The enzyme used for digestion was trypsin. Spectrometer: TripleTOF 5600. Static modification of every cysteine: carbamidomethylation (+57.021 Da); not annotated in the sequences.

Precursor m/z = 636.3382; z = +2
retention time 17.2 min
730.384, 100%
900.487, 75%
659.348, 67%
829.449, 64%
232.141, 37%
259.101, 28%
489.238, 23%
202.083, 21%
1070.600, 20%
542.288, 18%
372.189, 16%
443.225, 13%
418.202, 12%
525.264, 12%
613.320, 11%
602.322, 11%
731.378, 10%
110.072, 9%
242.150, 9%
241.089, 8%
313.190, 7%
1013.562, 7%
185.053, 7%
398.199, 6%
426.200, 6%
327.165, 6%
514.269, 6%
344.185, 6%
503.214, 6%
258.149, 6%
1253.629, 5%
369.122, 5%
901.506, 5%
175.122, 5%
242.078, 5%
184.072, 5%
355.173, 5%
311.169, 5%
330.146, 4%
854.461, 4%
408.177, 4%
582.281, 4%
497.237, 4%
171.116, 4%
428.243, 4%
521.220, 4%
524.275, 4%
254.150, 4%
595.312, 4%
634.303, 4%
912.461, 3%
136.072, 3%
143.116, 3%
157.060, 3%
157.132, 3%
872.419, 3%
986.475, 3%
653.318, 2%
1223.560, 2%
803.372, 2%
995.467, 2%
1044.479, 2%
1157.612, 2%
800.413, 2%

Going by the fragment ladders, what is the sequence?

The 2+ precursor ion, m/z 636.3382, has neutral mass 1270.662 Da.

Reading the y ions from the C-terminus, with water plus a proton (19.018) as the start:
y1 175.122: +156.104 = R
y2 232.141: +57.019 = G
y? 418.202: +186.061 = tentatively W, or A + D, or E + G, order unknown
y? 489.238: +71.036 = A
y? 602.322: +113.084 = L/I
y? 659.348: +57.026 = G
y? 730.384: +71.036 = A
y? 829.449: +99.065 = V
y? 900.487: +71.038 = A
y? 1013.562: +113.075 = L/I
y? 1070.600: +57.038 = G
Taking the last y ion from MH+ leaves 201.07 = tentatively N + S, order unknown

b-ion series, N-terminus onward, starting at 1.007 (a proton):
b2 202.083: +201.076 = tentatively N + S, order unknown
b3 259.101: +57.018 = G
b4 372.189: +113.088 = L/I
b5 443.225: +71.036 = A
b6 542.288: +99.063 = V
b7 613.320: +71.032 = A
b? 854.461: +241.141 = tentatively L/I + Q, order unknown

Putting the steps together: <gap 201.076>GLAVAGLA<gap 186.061>GR. This is not a full sequence. I and L are not distinguished.

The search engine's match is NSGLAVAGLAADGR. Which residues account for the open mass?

NS weighs 201.075, for the gap of 201.076.
AD weighs 186.064, for the gap of 186.061.
The whole peptide comes to 1270.663 Da, against 1270.662 measured.

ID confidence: 0.99
Identified fragments:
175.122	y1
232.141	y2
418.202	y4
489.238	y5
602.322	y6
659.348	y7
730.384	y8
829.449	y9
900.487	y10
1013.562	y11
1070.600	y12
1157.612	y13
202.083	b2
259.101	b3
372.189	b4
443.225	b5
542.288	b6
613.320	b7
854.461	b10
330.146	y3-NH3
184.072	b2-H2O
185.053	b2-NH3
241.089	b3-H2O
242.078	b3-NH3
426.200	b5-NH3
524.275	b6-H2O
525.264	b6-NH3
595.312	b7-H2O
653.318	b8-NH3
242.150	int GLA